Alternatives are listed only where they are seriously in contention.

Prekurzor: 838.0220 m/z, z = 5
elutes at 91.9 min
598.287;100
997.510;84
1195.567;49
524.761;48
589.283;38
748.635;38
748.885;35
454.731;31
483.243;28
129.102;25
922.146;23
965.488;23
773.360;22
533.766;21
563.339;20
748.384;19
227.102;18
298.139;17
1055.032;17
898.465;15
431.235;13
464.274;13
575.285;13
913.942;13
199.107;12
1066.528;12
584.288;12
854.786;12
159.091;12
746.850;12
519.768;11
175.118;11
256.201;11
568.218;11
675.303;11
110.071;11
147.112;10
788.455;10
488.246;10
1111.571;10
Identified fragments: 175.12 (y1+ +R) | 431.24 (y4+ +AAN) | 675.30 (y6+ +ED) | 488.25 (y9++ +TAK) | 773.36 (y15++) | 913.94 (y18++ +PAL) | 1055.03 (y21++ +GPK) | 1111.57 (y22++ +L) | 854.79 (y25+++ +LQV) | 898.47 (y26+++ +M) | 922.15 (y27+++ +A) | 997.51 (y29+++ +PE) | 464.27 (b4+) | 563.34 (b5+ +V) | 454.73 (b8++ +SEE) | 483.24 (b9++ +G) | 1066.53 (b10+ +T) | 533.77 (b10++) | 1195.57 (b11+ +E) | 598.29 (b11++) | 746.85 (b14++ +PEA) | 524.76 (b10-H2O++) | 589.28 (b11-H2O++) | 199.11 (int(EP-CO)) | 227.10 (int(EP)) | 298.14 (int(PEA)) | 110.07 (imm(H))
Match: ARVHVSEEGTEPEAMLQVLGPKPALPAGTEDTAKEDAANR as its M+1 isotope
Assignment confidence: fairly high
PTMs: none; Elemental formula: C177H290N52O63S; Theoretical neutral mass: 4184.0808 Da; Share of listed intensity explained: 75%; Backbone bonds with an ion: 17 of 39; Taxon: Homo sapiens

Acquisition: The specimen is from Homo sapiens. Sample conditions: method: strong cation exchange fractionation; extract: strong cation exchange peptide fraction; fraction: SCX fraction X. Proteins were digested with trypsin. These are HCD spectra.